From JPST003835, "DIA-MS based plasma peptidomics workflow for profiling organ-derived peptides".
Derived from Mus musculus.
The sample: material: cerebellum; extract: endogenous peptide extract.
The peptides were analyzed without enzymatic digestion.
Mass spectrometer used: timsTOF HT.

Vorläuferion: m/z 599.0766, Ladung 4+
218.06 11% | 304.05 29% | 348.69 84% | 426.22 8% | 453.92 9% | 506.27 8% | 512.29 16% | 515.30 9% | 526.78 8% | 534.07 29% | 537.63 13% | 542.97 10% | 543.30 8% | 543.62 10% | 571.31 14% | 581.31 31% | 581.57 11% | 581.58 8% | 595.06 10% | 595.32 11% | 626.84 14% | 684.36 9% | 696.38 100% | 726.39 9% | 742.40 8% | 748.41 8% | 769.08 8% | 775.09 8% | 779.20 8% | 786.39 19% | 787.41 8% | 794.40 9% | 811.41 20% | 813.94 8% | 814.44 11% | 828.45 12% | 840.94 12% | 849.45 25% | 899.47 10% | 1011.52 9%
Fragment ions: {"512.29": "y4", "696.38": "y6 +PS", "348.69": "y6^2+", "811.41": "y7 +D", "1011.52": "y9 +SL", "506.27": "y9^2+", "626.84": "y11^2+ +LQ", "742.40": "y20^3+", "786.39": "b8", "899.47": "b9 +L", "571.31": "b11^2+ +KN", "849.45": "b16^2+", "581.31": "y5-18", "726.39": "b14-18^2+", "840.94": "b16-17^2+"}
Candidates, best first: {"APSGRMSVLKNLQSLDPSHRIS": "90%"}
PTMs: none
Molecular formula: C101H173N33O32S
Intensity explained: 58%
Protein match: Cholecystokinin (Cck, P09240)
Protein positions: 72-93
Species: Mus musculus
Measured neutral mass: 2392.277 Da
Order not shown by the fragments: A1-P2, S3-V8, K10-N11, L12-Q13, S14-L15, P17-S18, H19-S22